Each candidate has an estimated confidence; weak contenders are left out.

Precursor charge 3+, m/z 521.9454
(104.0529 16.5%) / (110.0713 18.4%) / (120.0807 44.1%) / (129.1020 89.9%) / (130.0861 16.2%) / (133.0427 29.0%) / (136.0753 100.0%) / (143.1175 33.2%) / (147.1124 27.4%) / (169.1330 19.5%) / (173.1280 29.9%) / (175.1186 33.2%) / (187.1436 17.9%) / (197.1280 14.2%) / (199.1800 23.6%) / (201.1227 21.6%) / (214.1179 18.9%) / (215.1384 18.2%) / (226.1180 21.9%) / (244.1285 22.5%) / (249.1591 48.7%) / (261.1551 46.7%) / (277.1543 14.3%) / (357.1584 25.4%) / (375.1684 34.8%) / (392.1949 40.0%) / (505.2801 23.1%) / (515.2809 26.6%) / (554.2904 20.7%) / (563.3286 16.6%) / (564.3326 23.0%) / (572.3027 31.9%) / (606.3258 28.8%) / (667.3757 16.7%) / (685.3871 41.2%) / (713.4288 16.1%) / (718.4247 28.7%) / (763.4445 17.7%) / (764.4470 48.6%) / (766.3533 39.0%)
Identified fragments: 147.1124 y1; 261.1551 y2; 392.1949 y3; 505.2801 y4; 606.3258 y5; 766.3533 y6; 572.3027 b6; 685.3871 b7; 129.1020 y1-H2O; 130.0861 y1-NH3; 244.1285 y2-NH3; 375.1684 y3-NH3; 554.2904 b6-H2O; 667.3757 b7-H2O; 143.1175 a2; 104.0529 imm. M; 133.0427 imm. C(cam)
Putative peptide: GLKDGTILC[Carbamidomethyl]TLMNK [confident, 99%]
PTMs: carbamidomethylation on C9 | Chemical formula: C66H118N18O21S2 | Calculated mass: 1562.8160 Da | Explained intensity: 46% | Bonds covered: 8 of 13 | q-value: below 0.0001 | Species: Homo sapiens | Order not shown by the fragments: G1-T6

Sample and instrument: Species in the dataset: Mycobacterium tuberculosis and Homo sapiens. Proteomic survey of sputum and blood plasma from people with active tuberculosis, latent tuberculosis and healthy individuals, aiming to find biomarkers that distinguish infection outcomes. Recorded for this sample: extract: FASP tryptic digest. Proteolytic enzyme: trypsin. The fragmentation method was HCD, and the measurements were made on Q Exactive.